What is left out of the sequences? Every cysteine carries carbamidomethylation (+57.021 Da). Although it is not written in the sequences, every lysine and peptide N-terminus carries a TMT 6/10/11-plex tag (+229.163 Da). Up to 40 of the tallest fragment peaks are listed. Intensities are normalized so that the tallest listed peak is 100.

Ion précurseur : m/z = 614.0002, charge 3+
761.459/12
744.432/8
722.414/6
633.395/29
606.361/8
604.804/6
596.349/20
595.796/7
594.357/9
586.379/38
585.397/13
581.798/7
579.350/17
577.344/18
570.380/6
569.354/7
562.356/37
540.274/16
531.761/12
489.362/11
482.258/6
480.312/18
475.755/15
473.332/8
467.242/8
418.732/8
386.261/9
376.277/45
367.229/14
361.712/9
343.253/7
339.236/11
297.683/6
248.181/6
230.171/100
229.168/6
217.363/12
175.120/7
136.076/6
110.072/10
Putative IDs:
1. IHNQNNEQAWK - 99%
Formula: C75[13C]8H128N22[15N]2O23
Calculated monoisotopic mass: 1838.9793 Da
Protein match: Holocytochrome c-type synthase (Hccs, D3ZL85)
Residues: 159-169
Observed mass: 1838.979 Da
Order not shown by the fragments: none
Interpreted peaks:
imm(H): 110.072
whole tag: 230.171
b3++: 297.683
b1+: 343.253
b4++: 361.712
y1+: 376.277
b5++: 418.732
b6-NH3++: 467.242
b6++: 475.755
b2+: 480.312
b7-NH3++: 531.761
b7++: 540.274
y2+: 562.356
b3+: 594.357
b8-NH3++: 595.796
y3+: 633.395
b4+: 722.414
y4-NH3+: 744.432
y4+: 761.459

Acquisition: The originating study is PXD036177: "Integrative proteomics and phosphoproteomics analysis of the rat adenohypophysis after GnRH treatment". The sample was prepared from Rattus norvegicus. Proteins were digested with trypsin. Fragmentation by HCD; spectra measured on Q Exactive HF.